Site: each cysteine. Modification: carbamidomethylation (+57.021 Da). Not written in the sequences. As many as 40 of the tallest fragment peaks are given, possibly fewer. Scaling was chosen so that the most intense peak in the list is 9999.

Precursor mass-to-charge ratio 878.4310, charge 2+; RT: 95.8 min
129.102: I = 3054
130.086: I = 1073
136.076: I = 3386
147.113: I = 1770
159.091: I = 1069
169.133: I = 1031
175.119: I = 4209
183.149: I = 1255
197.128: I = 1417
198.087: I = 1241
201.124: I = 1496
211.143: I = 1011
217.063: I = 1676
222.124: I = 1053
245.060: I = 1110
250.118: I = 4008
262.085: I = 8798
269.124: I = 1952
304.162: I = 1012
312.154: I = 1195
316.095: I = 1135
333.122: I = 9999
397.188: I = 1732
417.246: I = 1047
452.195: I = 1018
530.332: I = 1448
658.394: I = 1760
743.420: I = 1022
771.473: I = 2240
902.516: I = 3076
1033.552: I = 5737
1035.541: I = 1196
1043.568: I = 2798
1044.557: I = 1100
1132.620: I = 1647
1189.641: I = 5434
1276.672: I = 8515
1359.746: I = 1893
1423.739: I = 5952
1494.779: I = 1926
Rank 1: M(ox)NAFSGVMMLQLLER (0.99)
Mods: oxidation on M1
Chemical formula: C75H126N20O22S3
Monoisotopic mass: 1754.8518 Da
Share of listed intensity explained: 66%
Backbone bonds with an ion: 13 of 14
Protein: Ethylmalonyl-CoA decarboxylase (Echdc1, Q9D9V3)
Location: 90-104
Species: Mus musculus
Precursor neutral mass: 1754.847 Da
Order not fixed by the main ion series: M1-N2
Marked peaks:
mz,ion
175.119,y1
198.087,b2-CH4SO
245.060,b2-NH3
262.085,b2
269.124,b3-CH4SO
304.162,y2
316.095,b3-NH3
333.122,b3
417.246,y3
530.332,y4
658.394,y5
771.473,y6
902.516,y7
1033.552,y8
1132.620,y9
1189.641,y10
1276.672,y11
1423.739,y12
1494.779,y13

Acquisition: The sample was prepared from Mus musculus. Conditions of this sample: strain: C57BL/6; material: jejunum enterocytes. The sample was digested using trypsin. Peptide fragmentation: HCD.